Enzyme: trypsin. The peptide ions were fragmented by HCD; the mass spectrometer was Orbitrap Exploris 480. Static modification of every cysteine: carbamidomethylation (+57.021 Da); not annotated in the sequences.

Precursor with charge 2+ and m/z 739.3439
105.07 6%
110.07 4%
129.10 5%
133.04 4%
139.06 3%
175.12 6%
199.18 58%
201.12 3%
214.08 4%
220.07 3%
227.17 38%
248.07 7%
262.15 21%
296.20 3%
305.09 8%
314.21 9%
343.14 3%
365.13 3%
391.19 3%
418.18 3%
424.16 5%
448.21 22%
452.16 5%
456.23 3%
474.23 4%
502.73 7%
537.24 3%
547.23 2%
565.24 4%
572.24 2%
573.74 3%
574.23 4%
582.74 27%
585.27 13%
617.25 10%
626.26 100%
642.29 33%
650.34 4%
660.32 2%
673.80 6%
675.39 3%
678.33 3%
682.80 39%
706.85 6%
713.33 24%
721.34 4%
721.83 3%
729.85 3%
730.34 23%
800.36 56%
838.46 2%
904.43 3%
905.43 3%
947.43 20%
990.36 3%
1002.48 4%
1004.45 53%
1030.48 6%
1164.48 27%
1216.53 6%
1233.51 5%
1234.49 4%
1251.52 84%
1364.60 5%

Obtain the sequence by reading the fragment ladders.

A neutral mass of 1476.673 Da follows from the precursor at m/z 739.3439 with charge 2+.

y ions, from the C-terminus, starting at water plus a proton (19.018):
y1 175.12: +156.10 = R
y2 262.15: +87.03 = S
y3 391.19: +129.04 = E
y4 448.21: +57.02 = G
y5 585.27: +137.06 = H
y6 642.29: +57.02 = G
y7 713.33: +71.04 = A
y8 800.36: +87.03 = S
y9 947.43: +147.07 = F
y10 1004.45: +57.02 = G
y11 1164.48: +160.03 = C(+57.02)
y12 1251.52: +87.04 = S
y13 1364.60: +113.08 = L/I
Step from the last y ion to MH+: 113.08 = L/I

The b-ion series, read from the N-terminus, with a start of 1.007 (one proton):
b2 227.17: +226.16 = maybe L/I + L/I
b3 314.21: +87.04 = S
b(n) 678.33: +364.12 = a gap (residues unknown)
b(n) 1030.48: +352.15 = a gap (residues unknown)
b(n) 1216.53: +186.05 = a gap consistent with A + D, or E + G
The gap from the last b ion to the whole peptide (MH+, less water) is 243.14, which corresponds to a gap consistent with D + K, or R + S

ILSCGFSAGHGESR, calculated mass 1476.678 Da, is the peptide that was matched. The masses do not tell L from I, so that choice is not read from the ladders.

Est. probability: 99%
Explained peaks: 110.07 imm(H) | 133.04 imm(C(cam)) | 175.12 y1+ | 199.18 a2+ | 201.12 internal-LS | 220.07 internal-SC-CO | 227.17 b2+ | 248.07 internal-SC | 262.15 y2+ | 296.20 b3-H2O+ | 305.09 internal-SCG | 314.21 b3+ | 365.13 internal-CGF | 391.19 y3+ | 418.18 internal-LSCG | 448.21 y4+ | 452.16 internal-SCGF | 456.23 b4-H2O+ | 502.73 y10++ | 573.74 y11-H2O++ | 574.23 y11-NH3++ | 582.74 y11++ | 585.27 y5+ | 617.25 y12-H2O++ | 626.26 y12++ | 642.29 y6+ | 650.34 a6+ | 660.32 b6-H2O+ | 673.80 y13-H2O++ | 678.33 b6+ | 682.80 y13++ | 713.33 y7+ | 730.34 precursor-H2O++ | 800.36 y8+ | 947.43 y9+ | 1002.48 a10+ | 1004.45 y10+ | 1030.48 b10+ | 1164.48 y11+ | 1216.53 b12+ | 1233.51 y12-H2O+ | 1234.49 y12-NH3+ | 1251.52 y12+ | 1364.60 y13+